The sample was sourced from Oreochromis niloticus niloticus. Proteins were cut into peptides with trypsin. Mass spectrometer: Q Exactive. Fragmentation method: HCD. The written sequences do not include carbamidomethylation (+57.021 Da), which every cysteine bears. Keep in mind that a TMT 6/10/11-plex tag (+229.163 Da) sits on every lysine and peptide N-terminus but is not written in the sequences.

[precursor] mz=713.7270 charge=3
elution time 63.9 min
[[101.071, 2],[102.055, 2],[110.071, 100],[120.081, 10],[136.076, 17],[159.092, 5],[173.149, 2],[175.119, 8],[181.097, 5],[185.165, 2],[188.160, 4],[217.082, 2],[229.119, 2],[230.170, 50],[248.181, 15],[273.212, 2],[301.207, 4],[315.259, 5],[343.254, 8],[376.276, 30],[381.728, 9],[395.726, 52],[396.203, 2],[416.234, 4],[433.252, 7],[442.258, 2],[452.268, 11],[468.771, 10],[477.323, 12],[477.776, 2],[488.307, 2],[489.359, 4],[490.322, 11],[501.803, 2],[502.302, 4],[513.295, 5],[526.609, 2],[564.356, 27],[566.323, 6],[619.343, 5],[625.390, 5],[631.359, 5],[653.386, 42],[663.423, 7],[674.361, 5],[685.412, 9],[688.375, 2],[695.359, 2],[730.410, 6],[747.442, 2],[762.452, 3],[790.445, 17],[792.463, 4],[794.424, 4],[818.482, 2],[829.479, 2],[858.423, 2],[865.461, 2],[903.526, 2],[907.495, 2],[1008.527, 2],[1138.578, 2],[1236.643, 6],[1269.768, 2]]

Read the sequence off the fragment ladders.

The precursor at m/z 713.7270 with charge 3+ has a neutral mass of 2138.159 Da.

Here is the y series, read from the C-terminus and starting from water plus a proton (19.018):
y1 376.276: +357.258 = K(+229.16)
y2 477.323: +101.047 = T
y3 564.356: +87.033 = S
y4 663.423: +99.067 = V
y5 792.463: +129.040 = E
y6 907.495: +115.032 = D
y(n) 1236.643: +329.148 = residues left unassigned
Mass difference, last y ion to MH+: 902.52 = residues left unassigned

In the b series, reading runs from the N-terminus and begins at a proton (1.007):
b1 343.254: +342.247 = L/I with the terminal +229.16
b2 490.322: +147.068 = F
b3 653.386: +163.064 = Y
b4 790.445: +137.059 = H
b5 903.526: +113.081 = L/I

Putting the steps together: LFYHL<329.148>DEVSTK. This is not a full sequence. L stands for leucine or isoleucine, which have the same mass.

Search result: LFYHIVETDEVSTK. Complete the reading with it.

- VET: calculated 329.159, observed 329.148
Peptide mass: 2138.167 Da (calculated).

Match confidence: firm, 99%
Identified fragments: 376.276 (y1+); 477.323 (y2+); 564.356 (y3+); 663.423 (y4+); 792.463 (y5+); 907.495 (y6+); 1236.643 (y9+); 343.254 (b1+); 490.322 (b2+); 653.386 (b3+); 790.445 (b4+); 395.726 (b4++); 903.526 (b5+); 452.268 (b5++); 501.803 (b6++); 566.323 (b7++); 674.361 (b9++); 315.259 (a1+); 625.390 (a3+); 762.452 (a4+); 217.082 (internal-TD); 229.119 (internal-VE); 102.055 (imm. E); 110.071 (imm. H); 120.081 (imm. F); 136.076 (imm. Y); 230.170 (cleaved tag)
Further peaks fit a co-eluting peptide: QQMIVDQIHAIEEK, charge 3, m/z 714.06; its peaks: 730.410 (b4+); 747.442 (y4+); 818.482 (y5+); 829.479 (b5+)